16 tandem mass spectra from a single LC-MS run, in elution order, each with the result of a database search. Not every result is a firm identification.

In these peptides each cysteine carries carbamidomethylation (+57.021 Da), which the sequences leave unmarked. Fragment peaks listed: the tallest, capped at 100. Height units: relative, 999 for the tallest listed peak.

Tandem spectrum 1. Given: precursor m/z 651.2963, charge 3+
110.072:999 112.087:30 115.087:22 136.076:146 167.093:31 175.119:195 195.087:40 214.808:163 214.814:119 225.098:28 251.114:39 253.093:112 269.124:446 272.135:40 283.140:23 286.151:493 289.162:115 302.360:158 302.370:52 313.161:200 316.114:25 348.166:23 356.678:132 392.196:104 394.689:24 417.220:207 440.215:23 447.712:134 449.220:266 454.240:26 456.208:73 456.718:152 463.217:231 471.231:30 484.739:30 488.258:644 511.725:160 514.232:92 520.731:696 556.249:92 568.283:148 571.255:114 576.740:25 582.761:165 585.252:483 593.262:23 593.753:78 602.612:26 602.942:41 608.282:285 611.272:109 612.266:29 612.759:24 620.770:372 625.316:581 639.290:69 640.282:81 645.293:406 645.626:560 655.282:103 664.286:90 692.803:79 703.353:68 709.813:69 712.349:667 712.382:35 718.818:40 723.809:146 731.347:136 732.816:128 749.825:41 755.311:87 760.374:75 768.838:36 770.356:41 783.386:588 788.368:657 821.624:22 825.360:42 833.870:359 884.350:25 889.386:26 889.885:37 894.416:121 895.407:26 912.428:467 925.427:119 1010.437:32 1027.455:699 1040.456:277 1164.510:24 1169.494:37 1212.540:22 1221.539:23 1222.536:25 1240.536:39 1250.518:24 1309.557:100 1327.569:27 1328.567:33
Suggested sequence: ERPANYGHDEASHAQNR
Assignment confidence: near certain
Mass error: -0.5 ppm | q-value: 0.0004 | Taxon: Legionella pneumophila
Fragment ions:
* 110.072 = Imm-H
* 112.087 = Imm-R-NH3
* 136.076 = Imm-Y
* 167.093 = GH-CO internal
* 175.119 = y1
* 195.087 = GH internal
* 225.098 = SH internal
* 253.093 = HD internal
* 269.124 = b2-NH3
* 272.135 = y2-NH3
* 283.140 = PAN internal
* 286.151 = b2
* 289.162 = y2
* 313.161 = y5++
* 316.114 = DEA internal
* 348.166 = y6-NH3++
* 356.678 = y6++
* 392.196 = y7++
* 394.689 = b7++
* 417.220 = y3
* 447.712 = y8-H2O++
* 454.240 = b4
* 456.718 = y8++
* 463.217 = b8++
* 471.231 = y4-NH3
* 488.258 = y4
* 511.725 = b9-H2O++
* 514.232 = y9++
* 520.731 = b9++
* 556.249 = y15+++
* 568.283 = b5
* 576.740 = b10-NH3++
* 582.761 = y10++
* 585.252 = b10++
* 608.282 = y16+++
* 611.272 = y11++
* 620.770 = b11++
* 625.316 = y5
* 640.282 = PANYGH internal
* 645.293 = parent-H2O+++
* 645.626 = parent-NH3+++
* 655.282 = b12-H2O++
* 664.286 = b12++
* 692.803 = y12++
* 703.353 = a6
* 712.349 = y6
* 723.809 = b13-H2O++
* 731.347 = b6
* 732.816 = b13++
* 749.825 = y13++
* 760.374 = a7
* 770.356 = b7-H2O
* 783.386 = y7
* 788.368 = b7
* 825.360 = y15-NH3++
* 833.870 = y15++
* 889.386 = b16++
* 889.885 = b16++ isotope
* 894.416 = y8-H2O
* 895.407 = y8-NH3
* 912.428 = y8
* 925.427 = b8
* 1010.437 = y9-NH3
* 1027.455 = y9
* 1040.456 = b9
* 1164.510 = y10
* 1169.494 = b10
* 1212.540 = a11
* 1221.539 = y11
* 1222.536 = y11 isotope
* 1240.536 = b11
* 1309.557 = b12-H2O
* 1327.569 = b12
* 1328.567 = b12 isotope

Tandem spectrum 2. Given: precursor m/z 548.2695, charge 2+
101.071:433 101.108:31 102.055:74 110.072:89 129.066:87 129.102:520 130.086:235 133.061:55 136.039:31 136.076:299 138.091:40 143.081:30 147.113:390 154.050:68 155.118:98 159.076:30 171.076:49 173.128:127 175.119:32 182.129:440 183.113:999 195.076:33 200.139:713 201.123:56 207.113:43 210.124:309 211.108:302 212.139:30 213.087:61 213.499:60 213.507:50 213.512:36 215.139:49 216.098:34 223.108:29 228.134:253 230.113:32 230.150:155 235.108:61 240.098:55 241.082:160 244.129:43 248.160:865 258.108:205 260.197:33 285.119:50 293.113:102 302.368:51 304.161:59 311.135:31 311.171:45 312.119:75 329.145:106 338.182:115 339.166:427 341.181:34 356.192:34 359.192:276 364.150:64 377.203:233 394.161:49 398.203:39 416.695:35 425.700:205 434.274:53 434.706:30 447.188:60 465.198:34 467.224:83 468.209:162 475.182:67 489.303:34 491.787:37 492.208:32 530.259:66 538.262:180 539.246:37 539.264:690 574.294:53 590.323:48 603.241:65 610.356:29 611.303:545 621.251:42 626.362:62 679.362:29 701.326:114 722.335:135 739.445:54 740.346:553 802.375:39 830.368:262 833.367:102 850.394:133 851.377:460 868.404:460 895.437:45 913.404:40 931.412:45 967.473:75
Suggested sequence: no reliable match

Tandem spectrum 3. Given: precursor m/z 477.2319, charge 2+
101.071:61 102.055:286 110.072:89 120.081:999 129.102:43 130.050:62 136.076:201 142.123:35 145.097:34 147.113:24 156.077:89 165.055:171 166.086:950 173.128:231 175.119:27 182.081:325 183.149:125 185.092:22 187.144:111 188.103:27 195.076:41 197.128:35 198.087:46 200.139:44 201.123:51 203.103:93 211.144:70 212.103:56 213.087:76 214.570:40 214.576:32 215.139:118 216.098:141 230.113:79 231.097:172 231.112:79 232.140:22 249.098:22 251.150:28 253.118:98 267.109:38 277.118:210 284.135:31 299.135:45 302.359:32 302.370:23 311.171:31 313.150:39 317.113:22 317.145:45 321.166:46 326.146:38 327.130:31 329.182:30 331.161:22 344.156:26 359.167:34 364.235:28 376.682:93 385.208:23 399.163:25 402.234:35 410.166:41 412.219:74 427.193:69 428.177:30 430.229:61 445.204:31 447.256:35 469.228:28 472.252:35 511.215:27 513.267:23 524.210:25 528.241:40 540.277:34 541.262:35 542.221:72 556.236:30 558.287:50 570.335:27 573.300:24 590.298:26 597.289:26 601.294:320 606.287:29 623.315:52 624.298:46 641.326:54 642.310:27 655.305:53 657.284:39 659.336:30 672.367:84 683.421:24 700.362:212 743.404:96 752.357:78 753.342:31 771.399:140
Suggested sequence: no peptide assigned

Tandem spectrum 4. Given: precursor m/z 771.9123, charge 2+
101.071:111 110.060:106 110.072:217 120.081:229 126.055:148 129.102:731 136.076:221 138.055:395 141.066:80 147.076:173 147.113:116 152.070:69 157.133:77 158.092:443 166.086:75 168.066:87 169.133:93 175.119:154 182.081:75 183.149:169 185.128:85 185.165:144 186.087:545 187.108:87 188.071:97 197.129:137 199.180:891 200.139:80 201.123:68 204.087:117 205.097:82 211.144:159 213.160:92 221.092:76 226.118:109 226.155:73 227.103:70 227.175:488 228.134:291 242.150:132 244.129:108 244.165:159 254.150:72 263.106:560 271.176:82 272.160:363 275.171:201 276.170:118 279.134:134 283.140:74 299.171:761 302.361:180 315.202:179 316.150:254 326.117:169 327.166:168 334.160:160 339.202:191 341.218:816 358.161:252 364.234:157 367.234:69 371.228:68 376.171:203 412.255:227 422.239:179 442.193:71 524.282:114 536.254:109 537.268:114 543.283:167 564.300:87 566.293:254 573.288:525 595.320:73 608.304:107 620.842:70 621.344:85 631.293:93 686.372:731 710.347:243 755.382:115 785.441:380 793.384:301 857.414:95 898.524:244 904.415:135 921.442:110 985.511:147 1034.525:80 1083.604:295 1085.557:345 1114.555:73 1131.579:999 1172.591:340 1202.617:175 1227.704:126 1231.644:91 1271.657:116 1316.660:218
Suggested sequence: IINAPLQGQADFKQ
Assignment confidence: very likely
Mass error: -6.6 ppm | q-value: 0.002
Fragment ions:
* 101.071 = Imm-Q
* 120.081 = Imm-F
* 147.076 = y1
* 199.180 = a2
* 227.175 = b2
* 275.171 = y2
* 283.140 = NAP internal
* 299.171 = INA internal
* 339.202 = PLQ internal
* 341.218 = b3
* 412.255 = b4
* 422.239 = y3
* 524.282 = PLQGQ internal
* 537.268 = y4
* 566.293 = y10++
* 595.320 = PLQGQA internal
* 608.304 = y5
* 793.384 = y7
* 904.415 = y8-NH3
* 921.442 = y8
* 1034.525 = y9
* 1114.555 = y10-NH3
* 1131.579 = y10
* 1202.617 = y11
* 1316.660 = y12

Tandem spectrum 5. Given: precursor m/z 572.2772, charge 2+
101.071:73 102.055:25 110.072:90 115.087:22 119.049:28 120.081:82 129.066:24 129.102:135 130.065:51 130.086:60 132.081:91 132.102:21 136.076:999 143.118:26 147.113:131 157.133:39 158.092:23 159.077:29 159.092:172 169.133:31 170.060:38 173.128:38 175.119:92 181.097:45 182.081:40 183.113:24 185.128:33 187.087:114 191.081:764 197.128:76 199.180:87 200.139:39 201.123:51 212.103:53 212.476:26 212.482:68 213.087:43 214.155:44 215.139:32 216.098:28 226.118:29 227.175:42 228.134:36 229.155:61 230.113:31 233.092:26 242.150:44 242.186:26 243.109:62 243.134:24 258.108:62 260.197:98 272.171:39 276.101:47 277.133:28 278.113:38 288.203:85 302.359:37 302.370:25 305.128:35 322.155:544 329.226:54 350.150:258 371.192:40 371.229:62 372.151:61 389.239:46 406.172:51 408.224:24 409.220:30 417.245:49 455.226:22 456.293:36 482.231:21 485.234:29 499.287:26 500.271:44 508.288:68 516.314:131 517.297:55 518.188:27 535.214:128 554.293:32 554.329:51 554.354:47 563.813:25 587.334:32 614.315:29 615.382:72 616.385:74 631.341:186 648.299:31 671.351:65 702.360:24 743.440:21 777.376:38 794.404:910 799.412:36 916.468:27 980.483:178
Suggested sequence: YWYNQELK
Assignment confidence: near certain
Mass error: +0.2 ppm | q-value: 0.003
Fragment ions:
* 101.071 = Imm-Q
* 102.055 = Imm-E
* 129.102 = y1-H2O
* 130.086 = y1-NH3
* 136.076 = Imm-Y
* 147.113 = y1
* 159.092 = Imm-W
* 215.139 = EL-CO internal
* 230.113 = QE-CO internal
* 242.186 = y2-H2O
* 243.109 = NQ internal
* 243.134 = EL internal
* 258.108 = QE internal
* 260.197 = y2
* 278.113 = YN internal
* 322.155 = a2
* 350.150 = b2
* 371.192 = QEL internal
* 371.229 = y3-H2O
* 372.151 = NQE internal
* 389.239 = y3
* 406.172 = YNQ internal
* 482.231 = y7-NH3++
* 485.234 = NQEL internal
* 499.287 = y4-H2O
* 500.271 = y4-NH3
* 517.297 = y4
* 535.214 = YNQE internal
* 614.315 = y5-NH3
* 631.341 = y5
* 777.376 = y6-NH3
* 794.404 = y6
* 980.483 = y7

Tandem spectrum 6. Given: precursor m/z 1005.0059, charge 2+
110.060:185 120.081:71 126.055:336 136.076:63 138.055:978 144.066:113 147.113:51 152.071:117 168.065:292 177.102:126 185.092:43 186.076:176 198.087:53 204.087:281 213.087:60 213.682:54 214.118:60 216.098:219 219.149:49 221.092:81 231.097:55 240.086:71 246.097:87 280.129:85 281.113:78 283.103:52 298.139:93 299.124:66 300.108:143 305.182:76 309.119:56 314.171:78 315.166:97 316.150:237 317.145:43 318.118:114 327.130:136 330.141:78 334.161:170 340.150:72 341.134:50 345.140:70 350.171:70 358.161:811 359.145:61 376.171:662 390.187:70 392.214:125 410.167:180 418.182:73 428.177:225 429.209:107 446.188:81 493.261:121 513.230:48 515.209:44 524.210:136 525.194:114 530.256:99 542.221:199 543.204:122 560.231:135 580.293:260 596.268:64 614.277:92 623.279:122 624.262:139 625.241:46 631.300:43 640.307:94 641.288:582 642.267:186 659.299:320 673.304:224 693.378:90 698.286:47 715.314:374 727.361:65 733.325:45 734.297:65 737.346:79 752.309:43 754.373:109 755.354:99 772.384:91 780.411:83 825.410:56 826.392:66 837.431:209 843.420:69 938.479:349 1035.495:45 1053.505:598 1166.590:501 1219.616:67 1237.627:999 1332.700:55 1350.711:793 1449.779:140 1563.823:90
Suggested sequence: no confident match

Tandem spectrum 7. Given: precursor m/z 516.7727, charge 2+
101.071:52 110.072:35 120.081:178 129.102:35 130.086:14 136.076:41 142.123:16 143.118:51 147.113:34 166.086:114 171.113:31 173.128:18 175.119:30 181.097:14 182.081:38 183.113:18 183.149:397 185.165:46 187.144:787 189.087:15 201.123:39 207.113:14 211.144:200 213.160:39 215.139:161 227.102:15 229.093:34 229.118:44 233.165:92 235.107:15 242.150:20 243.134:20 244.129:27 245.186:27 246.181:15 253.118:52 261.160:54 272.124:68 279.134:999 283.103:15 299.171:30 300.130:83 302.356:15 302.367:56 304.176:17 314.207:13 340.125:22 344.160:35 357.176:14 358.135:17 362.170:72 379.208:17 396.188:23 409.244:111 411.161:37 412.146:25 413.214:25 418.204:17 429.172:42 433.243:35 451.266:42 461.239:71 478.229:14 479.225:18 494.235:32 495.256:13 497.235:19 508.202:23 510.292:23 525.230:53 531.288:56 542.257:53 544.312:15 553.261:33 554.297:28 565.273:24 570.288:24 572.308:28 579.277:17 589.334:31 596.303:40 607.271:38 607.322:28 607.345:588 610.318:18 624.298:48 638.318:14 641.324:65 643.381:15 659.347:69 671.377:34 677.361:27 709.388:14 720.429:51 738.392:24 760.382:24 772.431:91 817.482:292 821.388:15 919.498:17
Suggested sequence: no reliable match

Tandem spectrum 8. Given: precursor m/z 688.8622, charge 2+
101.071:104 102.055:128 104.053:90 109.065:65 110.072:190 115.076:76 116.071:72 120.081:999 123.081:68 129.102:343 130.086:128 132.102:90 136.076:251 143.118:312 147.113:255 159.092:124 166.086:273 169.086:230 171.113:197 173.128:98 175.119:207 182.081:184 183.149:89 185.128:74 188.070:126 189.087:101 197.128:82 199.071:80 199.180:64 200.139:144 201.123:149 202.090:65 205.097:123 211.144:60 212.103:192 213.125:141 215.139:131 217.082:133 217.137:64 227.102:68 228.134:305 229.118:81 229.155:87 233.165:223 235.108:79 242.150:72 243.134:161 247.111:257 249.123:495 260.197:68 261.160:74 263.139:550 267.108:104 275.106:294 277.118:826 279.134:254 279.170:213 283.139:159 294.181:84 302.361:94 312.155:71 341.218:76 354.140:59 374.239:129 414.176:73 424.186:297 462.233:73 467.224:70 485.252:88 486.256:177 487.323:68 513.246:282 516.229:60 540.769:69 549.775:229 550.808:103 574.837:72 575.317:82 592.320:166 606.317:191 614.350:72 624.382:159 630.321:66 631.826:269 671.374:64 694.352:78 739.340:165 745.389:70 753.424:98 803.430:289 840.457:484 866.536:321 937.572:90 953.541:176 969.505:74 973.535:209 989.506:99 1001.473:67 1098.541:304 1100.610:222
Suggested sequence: FEFISEHINLK
Assignment confidence: near certain
Mass error: -2.7 ppm | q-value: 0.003 | Taxon: Legionella pneumophila
Fragment ions:
* 102.055 = Imm-E
* 110.072 = Imm-H
* 120.081 = Imm-F
* 129.102 = y1-H2O
* 130.086 = y1-NH3
* 147.113 = y1
* 249.123 = a2
* 260.197 = y2
* 277.118 = b2
* 341.218 = INL internal
* 354.140 = SEH internal
* 374.239 = y3
* 424.186 = b3
* 467.224 = ISEH internal
* 487.323 = y4
* 550.808 = y9++
* 624.382 = y5
* 753.424 = y6
* 840.457 = y7
* 953.541 = y8
* 1100.610 = y9

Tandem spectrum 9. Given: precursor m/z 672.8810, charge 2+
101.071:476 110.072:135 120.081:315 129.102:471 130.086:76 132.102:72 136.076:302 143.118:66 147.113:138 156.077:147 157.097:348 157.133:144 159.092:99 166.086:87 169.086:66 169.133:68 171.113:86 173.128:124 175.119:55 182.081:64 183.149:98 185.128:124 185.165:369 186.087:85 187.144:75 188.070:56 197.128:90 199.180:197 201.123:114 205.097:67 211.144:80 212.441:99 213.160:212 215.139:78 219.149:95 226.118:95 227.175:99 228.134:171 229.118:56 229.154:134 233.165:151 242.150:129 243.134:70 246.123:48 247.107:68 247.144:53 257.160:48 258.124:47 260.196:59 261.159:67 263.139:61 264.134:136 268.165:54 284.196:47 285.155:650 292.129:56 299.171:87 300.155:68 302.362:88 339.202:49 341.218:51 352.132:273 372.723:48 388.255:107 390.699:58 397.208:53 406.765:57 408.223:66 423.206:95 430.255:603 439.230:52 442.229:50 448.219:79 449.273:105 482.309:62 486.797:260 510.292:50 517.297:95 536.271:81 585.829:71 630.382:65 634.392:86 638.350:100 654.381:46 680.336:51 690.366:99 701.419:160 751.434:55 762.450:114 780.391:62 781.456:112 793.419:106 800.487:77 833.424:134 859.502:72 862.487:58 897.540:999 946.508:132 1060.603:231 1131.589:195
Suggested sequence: GVQYPVALEGALK
Assignment confidence: near certain
Mass error: +1.9 ppm | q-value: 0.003 | Taxon: Legionella pneumophila
Fragment ions:
* 101.071 = Imm-Q
* 129.102 = a2
* 130.086 = y1-NH3
* 136.076 = Imm-Y
* 147.113 = y1
* 157.097 = b2
* 242.150 = GAL internal
* 257.160 = a3
* 260.196 = y2
* 268.165 = PVA internal
* 284.196 = VAL internal
* 285.155 = b3
* 300.155 = LEG internal
* 388.255 = y4
* 448.219 = b4
* 449.273 = y9++
* 510.292 = PVALE internal
* 517.297 = y5
* 585.829 = y11-H2O++
* 630.382 = y6
* 701.419 = y7
* 800.487 = y8
* 897.540 = y9
* 1060.603 = y10

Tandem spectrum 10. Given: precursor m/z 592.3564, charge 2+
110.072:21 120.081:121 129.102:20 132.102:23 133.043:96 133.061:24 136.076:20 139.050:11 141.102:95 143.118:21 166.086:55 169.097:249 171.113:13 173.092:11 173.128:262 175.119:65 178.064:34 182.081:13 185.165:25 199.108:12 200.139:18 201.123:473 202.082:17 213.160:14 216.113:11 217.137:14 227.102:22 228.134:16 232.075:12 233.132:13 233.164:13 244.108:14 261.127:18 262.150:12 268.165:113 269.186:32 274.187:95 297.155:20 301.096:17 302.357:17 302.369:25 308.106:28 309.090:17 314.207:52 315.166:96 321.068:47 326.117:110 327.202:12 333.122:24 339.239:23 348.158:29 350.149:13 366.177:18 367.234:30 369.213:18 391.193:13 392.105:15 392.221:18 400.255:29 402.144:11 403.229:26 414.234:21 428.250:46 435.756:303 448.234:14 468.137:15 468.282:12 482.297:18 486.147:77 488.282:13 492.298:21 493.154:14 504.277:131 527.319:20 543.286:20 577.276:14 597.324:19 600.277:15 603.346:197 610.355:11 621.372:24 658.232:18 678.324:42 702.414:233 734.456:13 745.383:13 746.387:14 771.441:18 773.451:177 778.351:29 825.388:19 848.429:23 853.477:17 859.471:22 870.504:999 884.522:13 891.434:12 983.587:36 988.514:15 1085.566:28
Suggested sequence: SLLPTLGDLVR
Assignment confidence: toss-up
Fragment ions:
* 143.118 = LG-CO internal
* 171.113 = LG internal
* 173.128 = a2
* 175.119 = y1
* 185.165 = LV-CO internal
* 199.108 = PT internal
* 201.123 = b2
* 213.160 = LV internal
* 274.187 = y2
* 314.207 = b3
* 369.213 = PTLG internal
* 435.756 = y8++
* 492.298 = y9++
* 597.324 = PTLGDL internal
* 773.451 = y7
* 853.477 = y8-NH3
* 870.504 = y8
* 983.587 = y9

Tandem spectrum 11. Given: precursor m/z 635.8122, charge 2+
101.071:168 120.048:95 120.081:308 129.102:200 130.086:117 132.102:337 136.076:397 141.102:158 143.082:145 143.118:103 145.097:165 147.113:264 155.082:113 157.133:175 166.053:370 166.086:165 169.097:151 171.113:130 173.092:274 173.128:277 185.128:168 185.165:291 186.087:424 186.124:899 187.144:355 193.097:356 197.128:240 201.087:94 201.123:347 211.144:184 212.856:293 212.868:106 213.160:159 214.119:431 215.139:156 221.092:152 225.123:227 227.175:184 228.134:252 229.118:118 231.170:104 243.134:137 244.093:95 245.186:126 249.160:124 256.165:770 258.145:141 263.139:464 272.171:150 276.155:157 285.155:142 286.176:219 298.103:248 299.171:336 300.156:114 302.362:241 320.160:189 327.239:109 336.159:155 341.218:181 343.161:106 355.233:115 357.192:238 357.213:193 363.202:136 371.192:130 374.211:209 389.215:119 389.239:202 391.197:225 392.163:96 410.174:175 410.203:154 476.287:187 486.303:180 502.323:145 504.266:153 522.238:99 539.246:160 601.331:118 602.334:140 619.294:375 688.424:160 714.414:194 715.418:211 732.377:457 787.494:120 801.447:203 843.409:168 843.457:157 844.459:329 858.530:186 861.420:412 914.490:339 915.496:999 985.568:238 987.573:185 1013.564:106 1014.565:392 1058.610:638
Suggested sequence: [Gln->pyro-Glu]-QLGQELDDIEK
Assignment confidence: very likely
Mass error: +0.8 ppm | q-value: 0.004 | Taxon: Legionella pneumophila
Fragment ions:
* 101.071 = Imm-Q
* 129.102 = y1-H2O
* 130.086 = y1-NH3
* 147.113 = y1
* 197.128 = a2
* 225.123 = b2
* 258.145 = y2-H2O
* 276.155 = y2
* 389.239 = y3
* 410.203 = b4
* 504.266 = y4
* 539.246 = b5
* 619.294 = y5
* 732.377 = y6
* 843.409 = y7-H2O
* 861.420 = y7
Probable second peptide in the scan: AALVAELDTLPR (2+, m/z 634.87): b2 143.082, b3 256.165, y2 272.171, b4 355.233, y4 486.303, y5 601.331, y6 714.414, y7 843.457, y8 914.490, y9 1013.564

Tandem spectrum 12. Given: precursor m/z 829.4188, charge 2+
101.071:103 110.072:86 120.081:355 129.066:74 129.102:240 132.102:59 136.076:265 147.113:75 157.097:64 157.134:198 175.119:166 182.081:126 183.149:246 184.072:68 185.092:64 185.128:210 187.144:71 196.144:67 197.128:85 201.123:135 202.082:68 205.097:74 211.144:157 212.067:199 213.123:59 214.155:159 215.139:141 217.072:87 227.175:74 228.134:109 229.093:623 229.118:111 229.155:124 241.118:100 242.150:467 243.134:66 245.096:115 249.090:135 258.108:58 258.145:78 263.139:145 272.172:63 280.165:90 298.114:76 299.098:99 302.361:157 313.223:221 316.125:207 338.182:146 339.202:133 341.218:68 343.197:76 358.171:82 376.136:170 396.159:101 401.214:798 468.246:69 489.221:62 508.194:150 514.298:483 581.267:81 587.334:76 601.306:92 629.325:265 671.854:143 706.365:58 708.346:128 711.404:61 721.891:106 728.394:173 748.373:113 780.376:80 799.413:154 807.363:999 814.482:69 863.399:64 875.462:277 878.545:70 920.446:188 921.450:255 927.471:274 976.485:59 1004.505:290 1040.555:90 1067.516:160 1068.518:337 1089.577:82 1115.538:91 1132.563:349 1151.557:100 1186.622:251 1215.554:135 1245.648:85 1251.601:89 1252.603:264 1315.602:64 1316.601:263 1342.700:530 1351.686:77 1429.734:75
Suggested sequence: NNSPIQEFVDIPER
Assignment confidence: very likely
Mass error: +7.4 ppm | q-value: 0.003
Fragment ions:
* 101.071 = Imm-Q
* 120.081 = Imm-F
* 175.119 = y1
* 212.067 = b2-NH3
* 229.093 = b2
* 298.114 = b3-H2O
* 299.098 = b3-NH3
* 316.125 = b3
* 339.202 = PIQ internal
* 401.214 = y3
* 468.246 = PIQE internal
* 514.298 = y4
* 629.325 = y5
* 671.854 = y11++
* 706.365 = y12-H2O++
* 728.394 = y6
* 875.462 = y7
* 1004.505 = y8
* 1115.538 = y9-NH3
* 1132.563 = y9
* 1245.648 = y10
* 1342.700 = y11
* 1429.734 = y12

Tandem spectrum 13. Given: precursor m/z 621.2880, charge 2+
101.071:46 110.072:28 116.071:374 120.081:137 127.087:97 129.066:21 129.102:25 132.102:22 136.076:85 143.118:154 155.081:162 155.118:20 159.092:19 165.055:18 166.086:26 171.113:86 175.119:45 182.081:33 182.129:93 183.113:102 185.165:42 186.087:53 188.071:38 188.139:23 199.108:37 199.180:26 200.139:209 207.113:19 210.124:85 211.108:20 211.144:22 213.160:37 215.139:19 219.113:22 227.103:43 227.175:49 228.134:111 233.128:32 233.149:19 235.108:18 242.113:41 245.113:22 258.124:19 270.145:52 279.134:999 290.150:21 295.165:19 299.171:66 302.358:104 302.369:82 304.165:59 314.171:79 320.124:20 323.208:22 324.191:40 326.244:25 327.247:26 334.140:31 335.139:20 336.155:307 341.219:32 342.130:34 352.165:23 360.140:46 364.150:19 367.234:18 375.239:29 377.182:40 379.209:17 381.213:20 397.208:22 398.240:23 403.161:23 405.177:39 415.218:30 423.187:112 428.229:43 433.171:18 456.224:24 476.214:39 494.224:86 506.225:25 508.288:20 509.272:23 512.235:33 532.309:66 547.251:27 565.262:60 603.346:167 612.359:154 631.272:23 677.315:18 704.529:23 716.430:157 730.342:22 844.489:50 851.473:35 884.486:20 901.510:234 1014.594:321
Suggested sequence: unidentified

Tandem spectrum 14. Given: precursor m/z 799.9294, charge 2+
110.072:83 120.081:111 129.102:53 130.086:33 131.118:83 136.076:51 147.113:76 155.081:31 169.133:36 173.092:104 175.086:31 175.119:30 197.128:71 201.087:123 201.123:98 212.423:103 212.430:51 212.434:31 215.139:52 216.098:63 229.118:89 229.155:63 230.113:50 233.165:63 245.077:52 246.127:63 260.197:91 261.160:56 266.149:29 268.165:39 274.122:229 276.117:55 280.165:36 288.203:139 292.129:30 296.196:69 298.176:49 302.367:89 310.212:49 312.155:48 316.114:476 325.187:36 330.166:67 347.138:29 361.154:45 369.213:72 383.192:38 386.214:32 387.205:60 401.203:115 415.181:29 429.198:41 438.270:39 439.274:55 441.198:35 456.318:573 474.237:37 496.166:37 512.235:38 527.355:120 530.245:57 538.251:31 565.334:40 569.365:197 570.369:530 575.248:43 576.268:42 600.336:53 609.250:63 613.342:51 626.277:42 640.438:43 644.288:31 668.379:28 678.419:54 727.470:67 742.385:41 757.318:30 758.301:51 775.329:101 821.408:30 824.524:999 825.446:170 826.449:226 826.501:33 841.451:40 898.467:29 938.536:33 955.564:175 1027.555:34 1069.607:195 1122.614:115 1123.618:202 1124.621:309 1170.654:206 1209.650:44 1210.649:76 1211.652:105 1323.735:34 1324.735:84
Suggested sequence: unidentified

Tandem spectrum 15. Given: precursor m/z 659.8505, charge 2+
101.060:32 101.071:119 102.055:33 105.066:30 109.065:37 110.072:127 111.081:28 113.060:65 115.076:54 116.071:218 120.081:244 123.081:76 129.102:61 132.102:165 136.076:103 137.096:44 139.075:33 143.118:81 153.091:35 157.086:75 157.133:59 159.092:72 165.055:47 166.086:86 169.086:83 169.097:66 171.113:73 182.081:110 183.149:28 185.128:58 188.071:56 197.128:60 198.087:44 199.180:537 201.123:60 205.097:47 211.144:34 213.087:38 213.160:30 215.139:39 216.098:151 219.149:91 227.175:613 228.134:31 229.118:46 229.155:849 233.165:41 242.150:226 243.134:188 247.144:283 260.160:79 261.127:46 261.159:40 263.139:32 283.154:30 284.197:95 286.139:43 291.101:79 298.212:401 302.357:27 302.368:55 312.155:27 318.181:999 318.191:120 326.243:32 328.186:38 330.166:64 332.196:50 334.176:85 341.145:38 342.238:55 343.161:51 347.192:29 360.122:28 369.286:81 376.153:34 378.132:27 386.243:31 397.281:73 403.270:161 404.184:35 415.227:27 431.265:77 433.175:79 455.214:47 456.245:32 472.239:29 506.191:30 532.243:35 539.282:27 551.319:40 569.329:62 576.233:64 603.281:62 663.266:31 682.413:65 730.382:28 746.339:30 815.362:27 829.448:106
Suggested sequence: no confident match

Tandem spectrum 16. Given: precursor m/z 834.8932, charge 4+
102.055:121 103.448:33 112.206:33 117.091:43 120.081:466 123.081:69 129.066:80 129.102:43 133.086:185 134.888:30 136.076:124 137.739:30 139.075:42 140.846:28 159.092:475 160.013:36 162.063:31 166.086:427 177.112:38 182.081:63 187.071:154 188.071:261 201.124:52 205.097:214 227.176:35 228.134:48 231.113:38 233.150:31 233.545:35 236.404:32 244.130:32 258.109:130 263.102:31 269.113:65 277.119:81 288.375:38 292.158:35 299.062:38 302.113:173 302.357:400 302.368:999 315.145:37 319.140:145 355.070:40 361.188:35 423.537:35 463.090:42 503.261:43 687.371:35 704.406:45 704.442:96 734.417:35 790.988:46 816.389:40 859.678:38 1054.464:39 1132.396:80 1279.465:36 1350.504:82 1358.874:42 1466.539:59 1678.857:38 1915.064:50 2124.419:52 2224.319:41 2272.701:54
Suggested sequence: unknown

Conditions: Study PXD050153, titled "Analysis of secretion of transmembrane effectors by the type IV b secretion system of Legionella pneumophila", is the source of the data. Material from Legionella pneumophila was analysed. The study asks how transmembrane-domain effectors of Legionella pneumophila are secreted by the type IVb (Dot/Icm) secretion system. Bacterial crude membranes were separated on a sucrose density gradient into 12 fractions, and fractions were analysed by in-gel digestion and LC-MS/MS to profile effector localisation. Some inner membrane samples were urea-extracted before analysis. enzyme=trypsin. Fragmentation: HCD; instrument: Q Exactive.